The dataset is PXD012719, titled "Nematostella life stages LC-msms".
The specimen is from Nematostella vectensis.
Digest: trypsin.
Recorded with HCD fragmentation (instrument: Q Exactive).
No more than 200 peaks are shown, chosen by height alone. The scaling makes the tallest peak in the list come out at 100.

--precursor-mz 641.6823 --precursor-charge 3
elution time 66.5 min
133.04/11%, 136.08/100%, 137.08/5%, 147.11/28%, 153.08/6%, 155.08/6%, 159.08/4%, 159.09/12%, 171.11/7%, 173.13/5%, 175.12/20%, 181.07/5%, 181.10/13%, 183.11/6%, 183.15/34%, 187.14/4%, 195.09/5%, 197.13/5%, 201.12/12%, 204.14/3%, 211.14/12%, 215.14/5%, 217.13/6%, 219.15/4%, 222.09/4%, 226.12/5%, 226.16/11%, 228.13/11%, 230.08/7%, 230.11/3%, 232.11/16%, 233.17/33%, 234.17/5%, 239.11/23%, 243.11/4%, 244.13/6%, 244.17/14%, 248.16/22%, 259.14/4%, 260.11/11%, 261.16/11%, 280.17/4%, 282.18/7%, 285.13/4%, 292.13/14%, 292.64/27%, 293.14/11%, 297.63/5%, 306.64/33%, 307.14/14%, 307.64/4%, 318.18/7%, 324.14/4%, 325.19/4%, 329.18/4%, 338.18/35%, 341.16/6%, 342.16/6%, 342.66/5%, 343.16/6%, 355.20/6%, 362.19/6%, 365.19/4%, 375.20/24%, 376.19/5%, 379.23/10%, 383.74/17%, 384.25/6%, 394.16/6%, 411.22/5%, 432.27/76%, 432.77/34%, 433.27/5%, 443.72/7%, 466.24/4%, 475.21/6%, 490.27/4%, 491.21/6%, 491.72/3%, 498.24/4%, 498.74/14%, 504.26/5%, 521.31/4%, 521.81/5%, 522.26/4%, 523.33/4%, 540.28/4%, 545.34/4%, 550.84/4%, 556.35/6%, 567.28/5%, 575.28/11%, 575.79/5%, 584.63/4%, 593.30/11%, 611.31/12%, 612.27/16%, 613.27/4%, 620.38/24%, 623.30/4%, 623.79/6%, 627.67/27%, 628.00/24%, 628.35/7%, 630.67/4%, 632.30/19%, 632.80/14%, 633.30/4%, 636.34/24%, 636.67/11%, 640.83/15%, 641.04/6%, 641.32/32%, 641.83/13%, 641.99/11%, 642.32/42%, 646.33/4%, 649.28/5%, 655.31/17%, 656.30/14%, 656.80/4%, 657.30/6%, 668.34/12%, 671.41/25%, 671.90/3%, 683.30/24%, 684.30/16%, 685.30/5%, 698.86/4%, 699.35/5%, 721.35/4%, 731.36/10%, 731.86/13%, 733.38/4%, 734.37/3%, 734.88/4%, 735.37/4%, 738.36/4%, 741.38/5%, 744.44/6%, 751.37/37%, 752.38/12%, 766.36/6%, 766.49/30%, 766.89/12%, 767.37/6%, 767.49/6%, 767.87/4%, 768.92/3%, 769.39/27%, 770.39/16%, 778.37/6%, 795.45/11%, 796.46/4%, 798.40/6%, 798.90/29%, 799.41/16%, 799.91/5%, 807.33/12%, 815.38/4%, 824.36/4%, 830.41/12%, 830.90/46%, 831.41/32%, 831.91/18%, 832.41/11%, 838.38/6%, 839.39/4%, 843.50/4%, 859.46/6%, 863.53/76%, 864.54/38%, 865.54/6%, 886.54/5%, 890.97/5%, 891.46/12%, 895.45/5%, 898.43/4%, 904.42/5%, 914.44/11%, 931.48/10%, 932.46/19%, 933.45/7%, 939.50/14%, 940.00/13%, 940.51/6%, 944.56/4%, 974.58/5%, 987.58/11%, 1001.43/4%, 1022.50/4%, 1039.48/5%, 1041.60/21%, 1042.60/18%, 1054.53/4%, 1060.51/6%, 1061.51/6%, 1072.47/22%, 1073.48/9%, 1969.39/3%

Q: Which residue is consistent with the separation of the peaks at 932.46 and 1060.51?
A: Here the gap is 128.05, a match for glutamine (Q) with its residue mass of 128.06.

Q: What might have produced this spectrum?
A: THVTTAGTYQPPIAIQPK
Probability: 0.99

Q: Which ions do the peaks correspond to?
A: immonium Y = 136.08 | immonium Y+i = 137.08 | y1 = 147.11 | y2-H2O = 226.16 | int(TAG) = 230.11 | b2 = 239.11 | y2 = 244.17 | int(PIA) = 282.18 | b3 = 338.18 | y3-NH3 = 355.20 | b8-H2O^2 = 376.19 | int(PPIA) = 379.23 | y7^2 = 383.74 | y7^2+i = 384.25 | y8^2 = 432.27 | y8^2+i = 432.77 | y8^2+2i = 433.27 | b5-H2O = 522.26 | int(PIAIQ) = 523.33 | b5 = 540.28 | y5 = 556.35 | b6-H2O = 593.30 | b6 = 611.31 | int(PPIAIQ) = 620.38 | y11^2 = 628.35 | b7 = 668.34 | b8-H2O = 751.37 | b8-H2O+i = 752.38 | y7 = 766.49 | y7+i = 767.49 | b8 = 769.39 | y8 = 863.53 | y8+i = 864.54 | y8+2i = 865.54 | b9-H2O = 914.44 | b9 = 932.46 | b9+i = 933.45 | y9-NH3 = 974.58 | b10 = 1060.51 | b10+i = 1061.51

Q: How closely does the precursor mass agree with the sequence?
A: That is an error of -0.6 ppm, since the calculated m/z is 641.6827.